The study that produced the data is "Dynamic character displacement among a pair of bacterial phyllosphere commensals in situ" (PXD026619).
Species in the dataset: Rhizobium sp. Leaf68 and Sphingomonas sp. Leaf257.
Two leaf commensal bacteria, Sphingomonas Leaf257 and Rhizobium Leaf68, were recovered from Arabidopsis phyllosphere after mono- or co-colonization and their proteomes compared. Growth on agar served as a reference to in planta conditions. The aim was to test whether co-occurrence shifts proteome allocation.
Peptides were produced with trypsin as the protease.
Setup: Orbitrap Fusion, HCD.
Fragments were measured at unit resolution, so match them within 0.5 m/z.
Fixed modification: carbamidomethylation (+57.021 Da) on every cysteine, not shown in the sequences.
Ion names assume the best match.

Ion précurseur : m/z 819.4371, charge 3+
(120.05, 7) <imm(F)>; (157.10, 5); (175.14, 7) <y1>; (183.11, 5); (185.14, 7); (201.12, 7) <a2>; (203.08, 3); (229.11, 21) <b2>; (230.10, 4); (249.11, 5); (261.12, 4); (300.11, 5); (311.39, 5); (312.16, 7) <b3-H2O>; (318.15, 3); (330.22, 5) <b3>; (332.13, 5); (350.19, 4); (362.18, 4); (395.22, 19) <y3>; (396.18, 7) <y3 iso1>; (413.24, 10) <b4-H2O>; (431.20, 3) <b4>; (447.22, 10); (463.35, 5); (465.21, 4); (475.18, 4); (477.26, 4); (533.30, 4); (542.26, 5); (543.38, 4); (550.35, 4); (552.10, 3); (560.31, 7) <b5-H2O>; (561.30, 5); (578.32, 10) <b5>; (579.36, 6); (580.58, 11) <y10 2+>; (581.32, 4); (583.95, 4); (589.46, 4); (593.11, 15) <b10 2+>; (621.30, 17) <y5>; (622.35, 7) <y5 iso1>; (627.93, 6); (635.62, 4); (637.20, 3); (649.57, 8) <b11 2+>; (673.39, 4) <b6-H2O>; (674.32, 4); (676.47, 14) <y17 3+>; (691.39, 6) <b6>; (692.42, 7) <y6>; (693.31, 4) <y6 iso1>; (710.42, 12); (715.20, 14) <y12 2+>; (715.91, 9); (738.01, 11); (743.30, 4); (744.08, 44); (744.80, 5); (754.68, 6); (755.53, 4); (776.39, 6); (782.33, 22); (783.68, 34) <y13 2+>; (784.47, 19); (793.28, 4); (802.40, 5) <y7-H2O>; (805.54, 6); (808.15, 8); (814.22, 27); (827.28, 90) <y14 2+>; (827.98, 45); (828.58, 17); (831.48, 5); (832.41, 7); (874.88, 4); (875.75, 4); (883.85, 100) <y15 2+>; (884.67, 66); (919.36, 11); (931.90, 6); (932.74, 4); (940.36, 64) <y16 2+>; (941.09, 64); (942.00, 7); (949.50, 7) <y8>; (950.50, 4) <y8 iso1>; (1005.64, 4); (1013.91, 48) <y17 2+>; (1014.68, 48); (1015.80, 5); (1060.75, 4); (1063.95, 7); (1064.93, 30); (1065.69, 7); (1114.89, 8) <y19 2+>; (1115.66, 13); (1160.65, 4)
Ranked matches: {"IDTTFLISHRLPLEQAPEGYR": "99%"}
Elemental formula: C111H174N30O33
Mass error: +1.4 ppm
Cleavages seen: 15 of 20
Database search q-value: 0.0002
From protein: Glutathione-dependent formaldehyde dehydrogenase (N4G62_01635, A0ABU5LLC0)
Residues: 353-373
Observed mass: 2455.289 Da
Residues whose order the peaks leave open: I1-D2, P12-L13, E14-Q15, P17-E18, G19-Y20